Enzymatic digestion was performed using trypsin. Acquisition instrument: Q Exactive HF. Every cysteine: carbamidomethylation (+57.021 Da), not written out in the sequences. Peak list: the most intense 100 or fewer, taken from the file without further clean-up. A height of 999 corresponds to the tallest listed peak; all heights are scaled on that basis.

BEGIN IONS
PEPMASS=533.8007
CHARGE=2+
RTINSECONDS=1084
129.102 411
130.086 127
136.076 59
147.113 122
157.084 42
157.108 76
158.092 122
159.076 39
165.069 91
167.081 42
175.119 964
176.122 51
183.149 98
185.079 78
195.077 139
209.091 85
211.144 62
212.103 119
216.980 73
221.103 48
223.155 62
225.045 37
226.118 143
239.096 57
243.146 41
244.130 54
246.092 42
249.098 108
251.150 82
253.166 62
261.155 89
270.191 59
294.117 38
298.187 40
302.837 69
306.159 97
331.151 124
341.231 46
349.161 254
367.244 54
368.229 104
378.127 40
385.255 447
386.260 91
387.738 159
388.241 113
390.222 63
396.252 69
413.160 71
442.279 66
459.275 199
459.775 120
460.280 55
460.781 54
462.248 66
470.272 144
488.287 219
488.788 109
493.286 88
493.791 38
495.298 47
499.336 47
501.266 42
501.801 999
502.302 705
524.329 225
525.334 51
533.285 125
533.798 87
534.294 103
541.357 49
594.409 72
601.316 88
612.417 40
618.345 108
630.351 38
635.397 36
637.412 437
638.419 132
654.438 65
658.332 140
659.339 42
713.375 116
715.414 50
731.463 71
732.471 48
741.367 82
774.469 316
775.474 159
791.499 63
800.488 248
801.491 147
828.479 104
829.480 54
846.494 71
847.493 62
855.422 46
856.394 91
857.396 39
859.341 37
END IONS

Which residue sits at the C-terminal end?
That is arginine (R).

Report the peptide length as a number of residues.
Its length is 8 residues.

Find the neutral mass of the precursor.
Applying (m/z − 1.00728) × 2 yields 1065.587 Da.

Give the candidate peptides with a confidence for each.
M[+15.9949]QHLRPIR, 0.99

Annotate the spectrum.
m/z 157.108: y1-H2O
m/z 158.092: y1-NH3
m/z 175.119: y1
m/z 176.122: y1 iso1
m/z 212.103: b2-CH4SO
m/z 270.191: y2-H2O
m/z 349.161: b3-CH4SO
m/z 367.244: y3-H2O
m/z 368.229: y3-NH3
m/z 385.255: y3
m/z 386.260: y3 iso1
m/z 387.738: y6-NH3 2+
m/z 388.241: y6-NH3 2+ iso1
m/z 396.252: y6 2+
m/z 413.160: b3
m/z 462.248: b4-CH4SO
m/z 501.801: prec-CH4SO 2+
m/z 502.302: prec-CH4SO 2+ iso1
m/z 524.329: y4-NH3
m/z 525.334: y4-NH3 iso1
m/z 533.798: prec 2+
m/z 541.357: y4
m/z 618.345: b5-CH4SO
m/z 637.412: y5-NH3
m/z 638.419: y5-NH3 iso1
m/z 654.438: y5
m/z 774.469: y6-NH3
m/z 775.474: y6-NH3 iso1
m/z 791.499: y6
m/z 828.479: b7-CH4SO
m/z 829.480: b7-CH4SO iso1

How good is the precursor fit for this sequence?
m/z (calc) = 533.8006; error = +0.3 ppm.

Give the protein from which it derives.
Bifunctional purine biosynthesis protein PurH (purH, B4EYT2, Proteus mirabilis), residues 1 to 8.

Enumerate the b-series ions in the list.
b3.

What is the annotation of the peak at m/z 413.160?
m/z 413.160 is due to b3, that is, the first 3 residues (MQH), charge 1+.